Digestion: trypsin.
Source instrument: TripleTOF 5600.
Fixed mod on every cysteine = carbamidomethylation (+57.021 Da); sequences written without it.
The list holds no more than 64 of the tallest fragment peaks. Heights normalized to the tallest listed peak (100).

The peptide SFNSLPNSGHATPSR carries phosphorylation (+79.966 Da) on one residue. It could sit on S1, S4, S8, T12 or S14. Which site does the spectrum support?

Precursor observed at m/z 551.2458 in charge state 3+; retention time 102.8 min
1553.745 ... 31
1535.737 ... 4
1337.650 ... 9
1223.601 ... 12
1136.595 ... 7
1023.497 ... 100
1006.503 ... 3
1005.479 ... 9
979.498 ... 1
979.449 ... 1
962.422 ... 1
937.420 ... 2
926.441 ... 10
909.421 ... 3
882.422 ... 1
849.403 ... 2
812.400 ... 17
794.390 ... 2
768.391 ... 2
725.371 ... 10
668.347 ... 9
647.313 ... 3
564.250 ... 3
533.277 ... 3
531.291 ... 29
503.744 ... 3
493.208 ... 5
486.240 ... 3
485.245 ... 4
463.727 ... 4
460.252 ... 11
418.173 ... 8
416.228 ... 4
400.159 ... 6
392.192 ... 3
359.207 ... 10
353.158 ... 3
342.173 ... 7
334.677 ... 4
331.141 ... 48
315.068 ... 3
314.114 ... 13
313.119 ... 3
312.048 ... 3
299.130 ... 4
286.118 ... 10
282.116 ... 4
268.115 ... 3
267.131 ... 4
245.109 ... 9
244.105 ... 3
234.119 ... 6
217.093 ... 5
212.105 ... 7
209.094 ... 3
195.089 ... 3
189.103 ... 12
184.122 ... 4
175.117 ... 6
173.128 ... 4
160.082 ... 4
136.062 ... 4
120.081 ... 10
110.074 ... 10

The modification is assigned to S1: S[Phospho]FNSLPNSGHATPSR. Ion evidence (b2 at 315.068, y12 at 1223.601 and y13 at 1337.650) fits S1, not S4. The evidence from y8 at 812.400, y10 at 1023.497 and y12 at 1223.601 fits S1 and not S8. Ion(s) y5 at 531.291, y8 at 812.400 and y10 at 1023.497: match for S1, no match for T12.

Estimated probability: 99%
Annotation: imm H = 110.074; imm F = 120.081; y1 = 175.117; internal GH = 195.089; internal PN = 212.105; b2-H3PO4 = 217.093; b2 = 315.068; b3-H3PO4 = 331.141; y6²⁺ = 334.677; y3-NH3 = 342.173; internal SGHA = 353.158; y3 = 359.207; b4-H3PO4 = 418.173; y4 = 460.252; y9²⁺ = 463.727; y10-NH3²⁺ = 503.744; y5 = 531.291; internal PNSGHA = 564.250; y6 = 668.347; y7 = 725.371; y8-H2O = 794.390; y8 = 812.400; y9-NH3 = 909.421; y9 = 926.441; y10-H2O = 1005.479; y10 = 1023.497; y11 = 1136.595; y12 = 1223.601; y13 = 1337.650